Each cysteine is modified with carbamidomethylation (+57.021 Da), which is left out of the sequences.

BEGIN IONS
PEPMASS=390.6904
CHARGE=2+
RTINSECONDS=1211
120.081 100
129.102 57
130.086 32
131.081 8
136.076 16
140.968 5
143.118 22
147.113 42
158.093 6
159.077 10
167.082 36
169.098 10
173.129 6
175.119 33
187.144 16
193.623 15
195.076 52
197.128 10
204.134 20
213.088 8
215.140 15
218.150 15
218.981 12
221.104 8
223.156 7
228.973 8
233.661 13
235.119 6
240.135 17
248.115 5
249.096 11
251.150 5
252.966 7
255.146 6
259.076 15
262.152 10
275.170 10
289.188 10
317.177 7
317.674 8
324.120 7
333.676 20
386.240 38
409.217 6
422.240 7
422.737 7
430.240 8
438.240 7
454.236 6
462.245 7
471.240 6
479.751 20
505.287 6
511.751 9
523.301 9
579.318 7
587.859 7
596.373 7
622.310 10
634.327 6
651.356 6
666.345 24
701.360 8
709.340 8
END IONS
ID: ASGGMMVK
Confidence: 90%
Modifications: none
Formula: C31H57N9O10S2
Theoretical neutral mass: 779.3670 Da
Precursor error: -0.9 ppm
Matched intensity: 18%
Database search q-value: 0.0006
Measured neutral mass: 779.366 Da
Marked peaks: y1-H2O 129.102, y1-NH3 130.086, a2 131.081, y1 147.113, b2 159.077, y6 622.310, y7 709.340
Probable co-eluting peptide: EM[+15.9949]EIQHPAAK (3+), giving y2 218.150, y3 289.188, y4 386.240, y5 523.301, y6 651.356

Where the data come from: Sample conditions: organism: Metallosphaera javensis; material: whole cells; treatment: none (host monoculture). Digestion: trypsin. Spectra were recorded on Orbitrap Exploris 480 using HCD fragmentation.